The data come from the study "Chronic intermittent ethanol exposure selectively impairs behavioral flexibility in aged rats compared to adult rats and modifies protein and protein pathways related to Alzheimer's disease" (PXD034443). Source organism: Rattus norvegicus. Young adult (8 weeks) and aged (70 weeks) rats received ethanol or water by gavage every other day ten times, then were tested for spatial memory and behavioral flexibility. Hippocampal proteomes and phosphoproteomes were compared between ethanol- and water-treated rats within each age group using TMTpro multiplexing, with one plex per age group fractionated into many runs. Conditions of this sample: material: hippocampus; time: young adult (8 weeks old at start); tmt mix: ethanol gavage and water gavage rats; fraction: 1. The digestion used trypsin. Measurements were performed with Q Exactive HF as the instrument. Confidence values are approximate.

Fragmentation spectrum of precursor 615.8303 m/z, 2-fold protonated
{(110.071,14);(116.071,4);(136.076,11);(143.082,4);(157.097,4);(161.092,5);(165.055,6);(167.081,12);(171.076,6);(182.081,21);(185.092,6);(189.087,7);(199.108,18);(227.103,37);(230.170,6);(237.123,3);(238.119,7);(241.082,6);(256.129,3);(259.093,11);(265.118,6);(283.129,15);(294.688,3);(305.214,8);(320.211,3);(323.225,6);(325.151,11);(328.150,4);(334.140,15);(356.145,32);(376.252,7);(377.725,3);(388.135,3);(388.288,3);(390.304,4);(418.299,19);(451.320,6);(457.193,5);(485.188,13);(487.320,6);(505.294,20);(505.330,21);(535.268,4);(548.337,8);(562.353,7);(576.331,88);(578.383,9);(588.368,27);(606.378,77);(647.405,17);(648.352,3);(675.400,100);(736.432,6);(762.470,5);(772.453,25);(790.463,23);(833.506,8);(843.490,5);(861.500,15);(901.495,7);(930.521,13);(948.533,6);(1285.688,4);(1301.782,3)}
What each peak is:
182.08	y1
283.13	y2
418.30	b1
505.33	b2
606.38	b3
790.46	b5
861.50	b6
948.53	b7
265.12	y2-H2O
487.32	b2-H2O
588.37	b3-H2O
772.45	b5-H2O
843.49	b6-H2O
930.52	b7-H2O
390.30	a1
578.38	a3
762.47	a5
833.51	a6
238.12	int PSA-H2O
256.13	int PSA
136.08	imm Y
305.21	cleaved tag
Candidate sequences:
  (tmtpro)-LSTPSASTY (0.99)
PTMs: a TMTpro tag on the N-terminus; Precursor mass error: -0.3 ppm; Cleavages seen: 7 of 8; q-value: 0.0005; Protein match: Bnip3l protein (Bnip3l, Q66HQ4); Taxon: Rattus norvegicus; Observed mass: 1229.646 Da